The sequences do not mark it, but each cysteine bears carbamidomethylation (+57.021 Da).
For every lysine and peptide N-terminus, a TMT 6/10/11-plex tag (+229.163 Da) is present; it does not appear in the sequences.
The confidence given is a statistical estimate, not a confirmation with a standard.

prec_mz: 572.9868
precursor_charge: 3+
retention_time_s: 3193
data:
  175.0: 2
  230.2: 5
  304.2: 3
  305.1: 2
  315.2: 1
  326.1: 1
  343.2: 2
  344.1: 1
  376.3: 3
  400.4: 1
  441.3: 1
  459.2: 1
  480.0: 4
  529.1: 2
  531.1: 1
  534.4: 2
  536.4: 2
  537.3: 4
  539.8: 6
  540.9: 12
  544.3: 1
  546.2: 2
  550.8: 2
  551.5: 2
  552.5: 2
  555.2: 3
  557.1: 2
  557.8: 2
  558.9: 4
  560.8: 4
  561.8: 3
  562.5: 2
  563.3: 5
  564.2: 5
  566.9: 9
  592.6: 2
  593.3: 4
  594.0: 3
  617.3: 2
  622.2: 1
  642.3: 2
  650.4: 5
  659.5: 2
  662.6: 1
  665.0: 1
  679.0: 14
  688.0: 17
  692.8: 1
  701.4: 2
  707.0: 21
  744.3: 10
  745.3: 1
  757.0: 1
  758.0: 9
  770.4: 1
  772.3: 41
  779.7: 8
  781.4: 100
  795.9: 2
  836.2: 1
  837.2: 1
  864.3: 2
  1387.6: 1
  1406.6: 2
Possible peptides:
  IGYSWYKGER: very strong, 99%
Modified residues: only the fixed ones; Formula: C75[13C]8H123N17[15N]2O20; Theoretical neutral mass: 1715.9401 Da; Precursor error: -0.9 ppm; Backbone bonds with an ion: 6 of 9; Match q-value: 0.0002; Measured neutral mass: 1715.939 Da; Order not fixed by the main ion series: W5-G8
Peak assignments: 772.3 b(9)^2, 707.0 b(8)^2, 688.0 y(9)^2, 679.0 b(7)^2 or y(9)-H2O^2, 566.9 p-H2O^3, 650.4 b(4), 563.3 b(3), 304.2 y(2), 175.0 y(1), 659.5 y(8)^2, 701.4 y(4)-NH3

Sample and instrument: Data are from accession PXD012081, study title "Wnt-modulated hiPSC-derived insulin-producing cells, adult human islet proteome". Species: Homo sapiens. The protein sample was treated with trypsin for digestion. How were the spectra acquired? On Orbitrap Fusion, using CID. Fragments were measured at unit resolution, so match them within 0.5 m/z.